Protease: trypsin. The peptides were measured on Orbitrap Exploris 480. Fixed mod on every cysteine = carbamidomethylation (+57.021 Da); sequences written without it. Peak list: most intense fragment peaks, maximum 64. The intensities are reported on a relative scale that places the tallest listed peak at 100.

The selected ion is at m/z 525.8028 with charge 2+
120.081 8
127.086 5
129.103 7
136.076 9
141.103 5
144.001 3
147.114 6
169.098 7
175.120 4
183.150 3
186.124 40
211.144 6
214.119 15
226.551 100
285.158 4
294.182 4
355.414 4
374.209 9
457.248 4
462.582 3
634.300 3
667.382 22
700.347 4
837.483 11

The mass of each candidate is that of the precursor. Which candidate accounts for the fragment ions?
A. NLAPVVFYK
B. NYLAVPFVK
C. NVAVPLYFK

Candidate C. Totals of matched b and y ions: 2 for A, 1 for B and 7 for C.

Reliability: secure
Peak identities:
147.114  y1
294.182  y2
457.248  y3
667.382  y5
837.483  y7
214.119  b2
285.158  b3
129.103  y1-18
186.124  a2
183.150  internal-PL-28
211.144  internal-PL
374.209  internal-PLY
120.081  immonium F
136.076  immonium Y